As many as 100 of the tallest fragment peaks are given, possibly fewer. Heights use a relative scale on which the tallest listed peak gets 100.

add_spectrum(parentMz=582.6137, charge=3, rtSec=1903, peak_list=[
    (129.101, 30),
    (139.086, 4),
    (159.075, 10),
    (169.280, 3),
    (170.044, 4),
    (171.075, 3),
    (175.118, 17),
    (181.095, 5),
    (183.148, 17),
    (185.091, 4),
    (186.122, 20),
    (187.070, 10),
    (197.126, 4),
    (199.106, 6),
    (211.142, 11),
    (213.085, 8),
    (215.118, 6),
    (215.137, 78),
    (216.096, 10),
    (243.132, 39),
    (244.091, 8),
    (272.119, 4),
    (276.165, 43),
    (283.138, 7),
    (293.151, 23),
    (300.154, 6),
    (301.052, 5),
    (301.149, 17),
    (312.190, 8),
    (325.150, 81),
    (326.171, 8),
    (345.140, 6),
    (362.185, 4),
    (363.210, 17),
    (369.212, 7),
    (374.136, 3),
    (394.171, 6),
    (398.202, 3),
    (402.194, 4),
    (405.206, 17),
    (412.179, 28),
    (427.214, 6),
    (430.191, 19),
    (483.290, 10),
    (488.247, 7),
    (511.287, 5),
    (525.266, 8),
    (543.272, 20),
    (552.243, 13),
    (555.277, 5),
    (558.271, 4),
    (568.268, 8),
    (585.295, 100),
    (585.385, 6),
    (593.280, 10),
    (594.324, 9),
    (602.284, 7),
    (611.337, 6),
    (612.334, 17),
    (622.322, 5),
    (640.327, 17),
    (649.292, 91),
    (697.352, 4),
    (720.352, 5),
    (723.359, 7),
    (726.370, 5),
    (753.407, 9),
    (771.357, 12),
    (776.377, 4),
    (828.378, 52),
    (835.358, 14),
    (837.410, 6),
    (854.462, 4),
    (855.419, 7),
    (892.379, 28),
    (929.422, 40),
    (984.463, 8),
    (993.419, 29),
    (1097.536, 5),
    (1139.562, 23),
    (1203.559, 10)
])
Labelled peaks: y1 175.118, y2 276.165, y3 405.206, y4 552.243, y5 649.292, y5++ 325.150, y7 835.358, y8 892.379, y9 993.419, y11 1203.559, y11++ 602.284, b2 243.132, b3 300.154, b5 543.272, b6 640.327, b7 753.407, b8 854.462, b11 1097.536, y5-CH4SO 585.295, y5-CH4SO++ 293.151, y7-CH4SO 771.357, y8-CH4SO 828.378, y9-CH4SO 929.422, y11-CH4SO 1139.562, y11-H2O++ 593.280, b5-H2O 525.266, b6-H2O 622.322, a2 215.137, a6 612.334, int(TG) 159.075, int(PL-CO) 183.148, int(DP-CO) 185.091, int(GK) 186.122, int(EG) 187.070, int(PL) 211.142, int(DP) 213.085, int(TGG) 216.096, int(GGE) 244.091, int(GKD) 301.149, int(PLT) 312.190, int(DPL) 326.171, int(TGGE) 345.140, int(PLTG) 369.212, int(EPM(ox)) 374.136, int(GKDP) 398.202, int(DPLT) 427.214, int(EGKD) 430.191, int(PLTGGE) 555.277
What it could be:
1) IEGKDPLTGGEPM(ox)ETR [99%]
PTMs: oxidation on M13
Molecular formula: C72H120N20O28S
Monoisotopic mass: 1744.8302 Da
Mass error: -6.2 ppm
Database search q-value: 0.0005

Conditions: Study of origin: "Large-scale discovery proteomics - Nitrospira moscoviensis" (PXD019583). Sample origin: Nitrospira moscoviensis. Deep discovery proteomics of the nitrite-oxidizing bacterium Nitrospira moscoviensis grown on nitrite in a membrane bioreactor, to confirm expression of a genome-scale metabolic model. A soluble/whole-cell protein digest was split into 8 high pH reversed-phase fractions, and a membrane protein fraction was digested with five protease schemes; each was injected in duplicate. Experimental condition: run type: fraction series; strain: M-1; genome: NZ_CP011801.1; material: cells; medium: NOB mineral salts medium with nitrite; setting: membrane bioreactor, steady state; extract: soluble protein fraction, high pH reversed-phase fractionated; fraction: high pH fraction 1. Peptides were produced with trypsin as the protease. Data were collected on Q Exactive.